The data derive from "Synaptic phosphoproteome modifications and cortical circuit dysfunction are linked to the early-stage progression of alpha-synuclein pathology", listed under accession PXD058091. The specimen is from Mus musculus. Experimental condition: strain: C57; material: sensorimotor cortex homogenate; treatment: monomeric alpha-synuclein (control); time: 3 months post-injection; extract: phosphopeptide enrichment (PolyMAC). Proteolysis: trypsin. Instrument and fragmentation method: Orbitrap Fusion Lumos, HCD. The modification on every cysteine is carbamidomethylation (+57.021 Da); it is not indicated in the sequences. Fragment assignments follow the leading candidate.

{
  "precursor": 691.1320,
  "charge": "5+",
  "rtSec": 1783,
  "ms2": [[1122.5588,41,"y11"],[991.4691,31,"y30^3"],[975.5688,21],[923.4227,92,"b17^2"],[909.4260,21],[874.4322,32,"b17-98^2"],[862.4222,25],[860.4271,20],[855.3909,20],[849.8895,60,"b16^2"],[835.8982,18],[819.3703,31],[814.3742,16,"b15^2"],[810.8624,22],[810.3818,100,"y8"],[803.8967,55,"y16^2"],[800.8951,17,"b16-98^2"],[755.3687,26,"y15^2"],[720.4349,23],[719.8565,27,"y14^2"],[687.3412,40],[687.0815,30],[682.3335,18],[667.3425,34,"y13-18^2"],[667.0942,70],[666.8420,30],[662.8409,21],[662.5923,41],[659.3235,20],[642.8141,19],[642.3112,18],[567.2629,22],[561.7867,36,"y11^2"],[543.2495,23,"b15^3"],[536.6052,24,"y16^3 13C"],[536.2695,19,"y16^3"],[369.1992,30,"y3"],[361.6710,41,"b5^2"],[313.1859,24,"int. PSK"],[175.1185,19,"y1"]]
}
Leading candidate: RRS[+79.9663]LEPSENVHGAGGAFPASQTPSKPASADGHR, 80%; else RRSLEPS[+79.9663]ENVHGAGGAFPASQTPSKPASADGHR, 10%
Measured neutral mass: 3450.624 Da